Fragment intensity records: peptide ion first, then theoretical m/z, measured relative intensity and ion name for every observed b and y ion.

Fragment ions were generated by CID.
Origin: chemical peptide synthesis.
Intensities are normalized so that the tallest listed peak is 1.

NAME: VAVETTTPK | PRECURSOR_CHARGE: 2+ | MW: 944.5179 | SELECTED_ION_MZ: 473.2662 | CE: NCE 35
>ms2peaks
147.113 <0.020> = y1
171.113 <0.320> = b2
244.166 <0.100> = y2
270.181 <0.120> = b3
345.213 <0.150> = y3
388.213 <0.530> = y7^2
399.224 <0.100> = b4
423.732 <0.040> = y8^2
446.261 <0.140> = y4
500.271 <0.030> = b5
547.309 <0.250> = y5
601.319 <0.050> = b6
676.351 <0.480> = y6
702.367 <0.040> = b7
775.420 <1.000> = y7
799.420 <0.020> = b8
846.457 <0.120> = y8

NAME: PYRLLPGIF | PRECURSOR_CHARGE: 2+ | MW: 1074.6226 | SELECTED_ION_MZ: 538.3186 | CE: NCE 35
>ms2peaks
166.086 <0.080> = y1
279.170 <0.030> = y2
370.726 <0.020> = b6^2
399.237 <0.150> = b7^2
417.224 <0.030> = b3
433.245 <0.540> = y4
455.779 <1.000> = b8^2
530.309 <0.110> = b4
546.329 <0.010> = y5
643.393 <0.660> = b5
740.445 <0.020> = b6
797.467 <0.210> = b7
815.514 <0.020> = y7
910.551 <0.270> = b8

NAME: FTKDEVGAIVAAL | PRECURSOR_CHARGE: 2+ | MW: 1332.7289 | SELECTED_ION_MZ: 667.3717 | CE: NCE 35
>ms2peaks
203.139 <0.050> = y2
249.123 <0.020> = b2
274.176 <0.070> = y3
373.245 <0.150> = y4
377.218 <0.040> = b3
424.711 <0.030> = b8^2
481.253 <0.130> = b9^2
486.329 <0.190> = y5
492.245 <0.070> = b4
530.787 <0.380> = b10^2
543.314 <0.100> = y11^2
557.366 <0.180> = y6
566.306 <0.580> = b11^2
593.838 <0.200> = y12^2
601.824 <1.000> = b12^2
614.387 <0.340> = y7
621.288 <0.180> = b5
713.456 <0.070> = y8
720.356 <0.340> = b6
777.378 <0.080> = b7
842.498 <0.030> = y9
848.415 <0.390> = b8
957.525 <0.040> = y10
961.499 <0.650> = b9
1060.567 <0.500> = b10
1085.620 <0.050> = y11
1131.604 <0.320> = b11
1186.668 <0.060> = y12
1202.642 <0.050> = b12

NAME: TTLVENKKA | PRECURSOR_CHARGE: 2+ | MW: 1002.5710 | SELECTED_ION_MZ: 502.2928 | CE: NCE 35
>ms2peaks
203.103 <0.030> = b2
218.150 <0.040> = y2
316.187 <0.050> = b3
346.245 <0.010> = y3
393.721 <0.040> = b7^2
401.245 <0.360> = y7^2
415.255 <0.080> = b4
451.769 <0.090> = y8^2
457.769 <1.000> = b8^2
460.288 <0.120> = y4
544.298 <0.030> = b5
589.330 <0.140> = y5
658.341 <0.020> = b6
688.399 <0.130> = y6
786.436 <0.060> = b7
801.483 <0.140> = y7
914.531 <0.030> = b8

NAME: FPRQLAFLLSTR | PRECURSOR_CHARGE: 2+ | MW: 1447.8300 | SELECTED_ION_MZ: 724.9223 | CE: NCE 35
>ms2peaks
245.128 <0.043> = b2
276.167 <0.064> = y2
357.208 <0.043> = b6^2
363.199 <0.149> = y3
401.230 <0.192> = b3
460.782 <0.043> = y8^2
476.283 <0.213> = y4
487.285 <0.064> = b8^2
529.288 <0.106> = b4
543.827 <0.043> = b9^2
587.343 <0.021> = b10^2
589.367 <0.745> = y5
602.862 <0.724> = y10^2
637.866 <0.064> = b11^2
642.372 <0.383> = b5
651.388 <0.404> = y11^2
713.409 <0.298> = b6
736.435 <0.277> = y6
807.472 <0.447> = y7
860.478 <0.277> = b7
920.556 <0.468> = y8
973.562 <0.489> = b8
1048.615 <1.000> = y9
1086.646 <0.489> = b9
1173.678 <0.170> = b10
1204.716 <0.043> = y10
1274.726 <0.234> = b11

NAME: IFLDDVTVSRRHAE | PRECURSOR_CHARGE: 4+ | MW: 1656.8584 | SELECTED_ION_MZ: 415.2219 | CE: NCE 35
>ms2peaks
148.060 <0.010> = y1
261.160 <0.100> = b2
319.174 <0.190> = y8^3
356.156 <0.010> = y3
374.244 <0.030> = b3
378.199 <0.080> = y6^2
390.539 <0.020> = y10^3
427.733 <0.220> = y7^2
428.881 <0.080> = y11^3
466.576 <0.590> = y12^3
478.257 <1.000> = y8^2
480.597 <0.020> = b12^3
489.271 <0.030> = b4
515.599 <0.330> = y13^3
527.791 <0.070> = y9^2
585.305 <0.090> = y10^2
604.298 <0.330> = b5
642.818 <0.070> = y11^2
699.360 <0.010> = y12^2
703.366 <0.040> = b6

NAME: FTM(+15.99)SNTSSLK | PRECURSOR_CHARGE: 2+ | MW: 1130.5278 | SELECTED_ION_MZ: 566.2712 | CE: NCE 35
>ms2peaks
249.123 <0.240> = b2
260.197 <0.040> = y2
347.229 <0.093> = y3
396.159 <0.067> = b3
434.261 <0.160> = y4
442.213 <0.453> = y8^2
483.191 <0.133> = b4
492.737 <0.027> = y9^2
535.309 <0.267> = y5
597.234 <0.040> = b5
649.352 <0.160> = y6
698.281 <0.040> = b6
736.384 <0.707> = y7
785.313 <0.027> = b7
872.345 <0.027> = b8
883.419 <1.000> = y8
984.467 <0.107> = y9
985.430 <0.120> = b9

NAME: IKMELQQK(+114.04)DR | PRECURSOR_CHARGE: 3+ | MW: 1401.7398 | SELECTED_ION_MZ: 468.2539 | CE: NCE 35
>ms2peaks
175.119 <0.060> = y1
242.186 <0.140> = b2
266.646 <0.020> = y3^2
290.146 <0.180> = y2
308.180 <0.020> = b5^2
330.675 <0.030> = y4^2
372.210 <0.110> = b6^2
373.227 <0.040> = b3
394.704 <0.050> = y5^2
436.239 <0.060> = b7^2
451.246 <0.190> = y6^2
502.269 <0.060> = b4
515.767 <0.050> = y7^2
532.284 <0.270> = y3
557.308 <0.100> = b8^2
581.288 <1.000> = y8^2
615.353 <0.170> = b5
645.335 <0.340> = y9^2
660.342 <0.330> = y4
743.412 <0.070> = b6
788.401 <0.020> = y5
871.471 <0.010> = b7
901.485 <0.010> = y6

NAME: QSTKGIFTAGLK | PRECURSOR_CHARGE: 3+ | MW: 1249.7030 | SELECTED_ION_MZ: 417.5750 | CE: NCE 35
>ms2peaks
317.218 <0.250> = y3
318.689 <0.750> = y6^2
388.255 <0.500> = y4
489.303 <0.750> = y5
518.313 <0.250> = y10^2
561.830 <0.250> = y11^2
636.372 <1.000> = y6